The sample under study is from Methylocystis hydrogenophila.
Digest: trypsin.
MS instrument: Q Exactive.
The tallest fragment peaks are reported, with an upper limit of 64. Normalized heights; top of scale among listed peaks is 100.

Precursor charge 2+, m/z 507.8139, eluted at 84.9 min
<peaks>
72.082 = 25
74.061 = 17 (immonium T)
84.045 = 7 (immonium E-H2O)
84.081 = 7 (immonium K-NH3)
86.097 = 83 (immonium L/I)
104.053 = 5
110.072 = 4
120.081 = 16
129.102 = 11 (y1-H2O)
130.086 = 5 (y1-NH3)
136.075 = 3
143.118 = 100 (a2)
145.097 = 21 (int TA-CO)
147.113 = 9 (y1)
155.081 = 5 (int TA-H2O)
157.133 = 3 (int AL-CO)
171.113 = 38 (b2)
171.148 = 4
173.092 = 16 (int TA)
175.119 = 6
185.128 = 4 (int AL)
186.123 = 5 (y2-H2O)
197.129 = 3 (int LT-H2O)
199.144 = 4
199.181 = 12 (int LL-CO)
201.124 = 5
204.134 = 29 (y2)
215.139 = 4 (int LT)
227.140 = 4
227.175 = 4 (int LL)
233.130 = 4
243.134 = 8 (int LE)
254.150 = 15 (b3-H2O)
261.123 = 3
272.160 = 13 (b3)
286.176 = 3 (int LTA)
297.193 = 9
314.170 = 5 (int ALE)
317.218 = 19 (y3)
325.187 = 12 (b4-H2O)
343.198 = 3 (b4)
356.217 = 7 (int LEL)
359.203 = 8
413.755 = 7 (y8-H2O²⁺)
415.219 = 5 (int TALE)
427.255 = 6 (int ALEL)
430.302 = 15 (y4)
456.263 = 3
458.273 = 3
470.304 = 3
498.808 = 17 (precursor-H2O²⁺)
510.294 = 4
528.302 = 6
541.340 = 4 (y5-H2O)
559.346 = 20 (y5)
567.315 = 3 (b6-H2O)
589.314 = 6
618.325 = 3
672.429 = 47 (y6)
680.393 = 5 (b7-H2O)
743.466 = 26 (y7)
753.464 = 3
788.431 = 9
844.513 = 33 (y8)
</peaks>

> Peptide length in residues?
It contains 10 residues.

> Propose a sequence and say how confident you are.
GLTALELLGK, confident, 99%